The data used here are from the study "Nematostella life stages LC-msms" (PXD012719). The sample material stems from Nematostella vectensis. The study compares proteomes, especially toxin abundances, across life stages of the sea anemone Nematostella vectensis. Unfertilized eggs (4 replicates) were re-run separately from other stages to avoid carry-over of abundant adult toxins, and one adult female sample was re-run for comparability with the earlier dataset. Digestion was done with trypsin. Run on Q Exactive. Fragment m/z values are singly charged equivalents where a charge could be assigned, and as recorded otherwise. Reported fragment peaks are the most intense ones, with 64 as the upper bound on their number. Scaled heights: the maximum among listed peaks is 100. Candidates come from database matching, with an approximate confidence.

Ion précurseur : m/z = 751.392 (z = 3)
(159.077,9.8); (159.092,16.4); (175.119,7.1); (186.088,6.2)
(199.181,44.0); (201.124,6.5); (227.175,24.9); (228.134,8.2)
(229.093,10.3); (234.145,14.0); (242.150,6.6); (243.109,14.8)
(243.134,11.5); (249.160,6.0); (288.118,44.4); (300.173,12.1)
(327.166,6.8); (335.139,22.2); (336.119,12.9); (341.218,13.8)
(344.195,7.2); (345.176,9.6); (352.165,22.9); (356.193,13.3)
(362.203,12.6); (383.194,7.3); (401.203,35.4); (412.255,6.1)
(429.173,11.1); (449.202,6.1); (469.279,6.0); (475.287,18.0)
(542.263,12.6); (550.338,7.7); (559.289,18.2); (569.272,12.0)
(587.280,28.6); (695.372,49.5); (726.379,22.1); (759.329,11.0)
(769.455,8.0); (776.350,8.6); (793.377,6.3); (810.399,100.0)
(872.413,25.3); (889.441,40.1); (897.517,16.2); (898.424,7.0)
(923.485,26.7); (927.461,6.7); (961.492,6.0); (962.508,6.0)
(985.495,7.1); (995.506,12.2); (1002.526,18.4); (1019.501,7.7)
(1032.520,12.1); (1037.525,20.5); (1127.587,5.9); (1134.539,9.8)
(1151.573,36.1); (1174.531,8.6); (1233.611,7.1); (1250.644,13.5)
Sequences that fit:
1. IINAGEQYLVNNIDGYLQSK, probability 99%
Modified residues: none
Backbone bonds with an ion: 15 of 19
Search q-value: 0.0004
Measured neutral mass: 2251.154 Da
Ion assignments:
(159.077,9.8) (?); (159.092,16.4) (?); (175.119,7.1) (?); (186.088,6.2) (internal-NA)
(199.181,44.0) (a2); (201.124,6.5) (?); (227.175,24.9) (b2); (228.134,8.2) (internal-IN)
(229.093,10.3) (internal-NN); (234.145,14.0) (y2); (242.150,6.6) (internal-LQ); (243.109,14.8) (internal-NAG)
(243.134,11.5) (?); (249.160,6.0) (?); (288.118,44.4) (?); (300.173,12.1) (?)
(327.166,6.8) (?); (335.139,22.2) (?); (336.119,12.9) (internal-DGY); (341.218,13.8) (b3)
(344.195,7.2) (y3-H2O); (345.176,9.6) (y3-NH3); (352.165,22.9) (?); (356.193,13.3) (internal-INAG)
(362.203,12.6) (y3); (383.194,7.3) (?); (401.203,35.4) (?); (412.255,6.1) (b4)
(429.173,11.1) (?); (449.202,6.1) (internal-IDGY); (469.279,6.0) (b5); (475.287,18.0) (y4)
(542.263,12.6) (?); (550.338,7.7) (?); (559.289,18.2) (?); (569.272,12.0) (?)
(587.280,28.6) (?); (695.372,49.5) (y6); (726.379,22.1) (b7); (759.329,11.0) (?)
(769.455,8.0) (?); (776.350,8.6) (?); (793.377,6.3) (y7-NH3); (810.399,100.0) (y7)
(872.413,25.3) (b8-NH3); (889.441,40.1) (b8); (897.517,16.2) (?); (898.424,7.0) (?)
(923.485,26.7) (y8); (927.461,6.7) (?); (961.492,6.0) (?); (962.508,6.0) (?)
(985.495,7.1) (b9-NH3); (995.506,12.2) (?); (1002.526,18.4) (b9); (1019.501,7.7) (?)
(1032.520,12.1) (?); (1037.525,20.5) (y9); (1127.587,5.9) (?); (1134.539,9.8) (y10-NH3)
(1151.573,36.1) (y10); (1174.531,8.6) (?); (1233.611,7.1) (y11-NH3); (1250.644,13.5) (y11)